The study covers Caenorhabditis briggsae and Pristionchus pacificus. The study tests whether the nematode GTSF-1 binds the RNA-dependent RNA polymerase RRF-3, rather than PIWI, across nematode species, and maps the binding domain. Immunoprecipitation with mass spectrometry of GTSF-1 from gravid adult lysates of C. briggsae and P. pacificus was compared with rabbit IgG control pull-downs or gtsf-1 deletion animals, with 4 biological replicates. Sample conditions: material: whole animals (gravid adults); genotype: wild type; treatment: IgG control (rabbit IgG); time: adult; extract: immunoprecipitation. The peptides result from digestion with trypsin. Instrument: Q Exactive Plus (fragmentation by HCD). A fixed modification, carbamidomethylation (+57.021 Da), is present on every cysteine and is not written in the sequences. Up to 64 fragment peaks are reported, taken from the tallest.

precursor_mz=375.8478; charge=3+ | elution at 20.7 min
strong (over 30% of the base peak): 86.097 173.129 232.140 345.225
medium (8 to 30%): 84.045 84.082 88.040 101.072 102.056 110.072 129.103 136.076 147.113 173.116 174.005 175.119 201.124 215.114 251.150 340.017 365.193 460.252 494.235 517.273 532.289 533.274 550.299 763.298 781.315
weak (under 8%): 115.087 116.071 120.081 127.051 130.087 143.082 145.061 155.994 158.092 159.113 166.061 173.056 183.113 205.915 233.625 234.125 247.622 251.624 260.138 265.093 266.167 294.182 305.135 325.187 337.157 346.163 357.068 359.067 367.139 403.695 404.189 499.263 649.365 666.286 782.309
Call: LHNEN[+0.9840]GDLGR
Conf.: 0.99
PTMs: deamidation on N5
Chemical formula: C45H72N16O18
Precursor mass error: +0.5 ppm
Cleavages seen: 8 of 9
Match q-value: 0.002
Organism: Pristionchus pacificus
Measured neutral mass: 1124.522 Da
Order not fixed by the main ion series: L1-H2
Assignments: 84.045 -> immonium E-H2O, 86.097 -> immonium L/I, 88.040 -> immonium D, 102.056 -> immonium E, 110.072 -> immonium H, 145.061 -> N[+0.9840]G-CO internal, 158.092 -> y1-NH3, 173.056 -> N[+0.9840]G internal, 173.116 -> y3 2+, 175.119 -> y1, 215.114 -> y2-NH3, 232.140 -> y2, 247.622 -> b4 2+, 251.150 -> b2, 305.135 -> b5 2+, 345.225 -> y3, 365.193 -> b3, 460.252 -> y4, 494.235 -> b4, 499.263 -> y5-H2O, 517.273 -> y5, 666.286 -> b6, 763.298 -> b7-H2O, 781.315 -> b7